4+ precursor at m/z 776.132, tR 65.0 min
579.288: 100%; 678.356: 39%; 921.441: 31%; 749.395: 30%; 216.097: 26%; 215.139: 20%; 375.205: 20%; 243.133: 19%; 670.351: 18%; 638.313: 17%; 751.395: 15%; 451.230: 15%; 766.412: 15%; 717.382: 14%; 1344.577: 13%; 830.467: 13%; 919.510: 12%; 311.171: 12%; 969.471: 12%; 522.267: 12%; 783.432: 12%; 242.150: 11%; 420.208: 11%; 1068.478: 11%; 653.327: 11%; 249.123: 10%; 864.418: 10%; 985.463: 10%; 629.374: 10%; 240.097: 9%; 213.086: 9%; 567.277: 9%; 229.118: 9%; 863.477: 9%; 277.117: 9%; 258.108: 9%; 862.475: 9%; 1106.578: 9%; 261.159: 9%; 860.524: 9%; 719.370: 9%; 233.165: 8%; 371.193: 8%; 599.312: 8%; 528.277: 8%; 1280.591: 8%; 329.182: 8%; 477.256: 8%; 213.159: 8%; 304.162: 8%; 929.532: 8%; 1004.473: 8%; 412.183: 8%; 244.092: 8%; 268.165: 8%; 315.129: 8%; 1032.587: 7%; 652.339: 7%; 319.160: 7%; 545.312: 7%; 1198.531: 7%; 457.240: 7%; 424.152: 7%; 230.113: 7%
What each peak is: 304.16 = y2 +ER, 451.23 = y3 +F, 522.27 = y4 +A, 579.29 = y5 +G, 678.36 = y6 +V, 749.40 = y7 +A, 864.42 = y8 +D, 921.44 = y9 +G, 1068.48 = y10 +M(ox), 1344.58 = y12 +FE, 216.10 = b2 +NT, 329.18 = b3 +L, 457.24 = b4 +Q, 528.28 = b5 +A, 599.31 = b6 +A, 670.35 = b7 +A, 783.43 = b8 +L, 1004.47 = y10-CH4SO, 1280.59 = y12-CH4SO, 311.17 = b3-H2O, 652.34 = b7-H2O, 653.33 = b7-NH3, 766.41 = b8-NH3, 215.14 = int(TL), 230.11 = int(QT), 240.10 = int(EQ-H2O), 242.15 = int(LQ), 243.13 = int(LE), 244.09 = int(GDA), 249.12 = int(FE-CO), 258.11 = int(EQ), 277.12 = int(FE), 371.19 = int(LEQ), 375.21 = int(VGAF), 424.15 = int(FEM(ox))
Best hit: NTLQAAALSTILEQTAMFEM(ox)GDAVGAFER
Reliability: almost certain, 98%
Runners-up: n/a
PTMs: oxidation on M20; Chemical formula: C133H213N35O46S2; Calculated monoisotopic mass: 3100.4845 Da; Protein match: Methyl-coenzyme M reductase I subunit beta (mcrB, O27236); Residues: 207-235; Precursor neutral mass: 3100.499 Da

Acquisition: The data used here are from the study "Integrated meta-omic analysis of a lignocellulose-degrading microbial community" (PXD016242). Recorded for this sample: organism: SEM1b microbial consortium (Ruminiclostridium thermocellum, Coprothermobacter proteolyticus, Methanothermobacter thermautotrophicus and others); material: cells from culture; medium: spruce cellulose medium; time: 18 h. Protein digestion was performed with trypsin. Mass spectrometer: Q Exactive. Fragmentation method: HCD.